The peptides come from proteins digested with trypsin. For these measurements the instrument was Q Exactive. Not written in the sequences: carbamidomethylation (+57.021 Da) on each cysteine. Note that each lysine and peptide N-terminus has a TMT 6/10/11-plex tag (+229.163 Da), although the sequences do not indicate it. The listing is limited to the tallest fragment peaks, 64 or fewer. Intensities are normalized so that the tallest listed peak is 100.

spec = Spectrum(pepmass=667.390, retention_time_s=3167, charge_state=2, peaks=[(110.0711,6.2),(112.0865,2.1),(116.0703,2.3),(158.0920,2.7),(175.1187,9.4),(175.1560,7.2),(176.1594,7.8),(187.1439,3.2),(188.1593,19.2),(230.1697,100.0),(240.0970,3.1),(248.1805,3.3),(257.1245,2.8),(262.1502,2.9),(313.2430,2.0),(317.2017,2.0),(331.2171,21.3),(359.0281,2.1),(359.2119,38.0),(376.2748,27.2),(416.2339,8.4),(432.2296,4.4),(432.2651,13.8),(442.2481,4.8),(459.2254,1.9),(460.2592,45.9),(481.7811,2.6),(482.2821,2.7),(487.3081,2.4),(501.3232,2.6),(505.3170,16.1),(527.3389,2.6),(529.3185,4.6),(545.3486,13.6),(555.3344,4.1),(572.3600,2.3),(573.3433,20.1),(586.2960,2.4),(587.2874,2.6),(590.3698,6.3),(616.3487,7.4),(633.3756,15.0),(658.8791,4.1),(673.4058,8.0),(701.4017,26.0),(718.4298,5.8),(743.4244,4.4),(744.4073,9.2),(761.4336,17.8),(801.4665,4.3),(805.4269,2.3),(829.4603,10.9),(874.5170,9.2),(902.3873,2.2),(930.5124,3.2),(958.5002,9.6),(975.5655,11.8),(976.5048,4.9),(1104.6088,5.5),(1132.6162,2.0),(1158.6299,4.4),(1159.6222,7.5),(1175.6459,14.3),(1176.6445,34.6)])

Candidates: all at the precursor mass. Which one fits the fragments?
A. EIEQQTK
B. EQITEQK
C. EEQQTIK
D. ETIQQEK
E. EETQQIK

D, that is, ETIQQEK. Tally of matched b and y ions: 4 for A, 6 for B, 4 for C, 12 for D and 4 for E.

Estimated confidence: confident
Fragment ions: 376.2748 = y1 | 505.3170 = y2 | 633.3756 = y3 | 761.4336 = y4 | 874.5170 = y5 | 975.5655 = y6 | 359.2119 = b1 | 460.2592 = b2 | 573.3433 = b3 | 701.4017 = b4 | 829.4603 = b5 | 958.5002 = b6 | 487.3081 = y2-H2O | 616.3487 = y3-NH3 | 743.4244 = y4-H2O | 744.4073 = y4-NH3 | 442.2481 = b2-H2O | 555.3344 = b3-H2O | 331.2171 = a1 | 432.2651 = a2 | 545.3486 = a3 | 673.4058 = a4 | 801.4665 = a5 | 930.5124 = a6 | 658.8791 = parent-NH3++ | 257.1245 = internal-QQ | 230.1697 = tag ion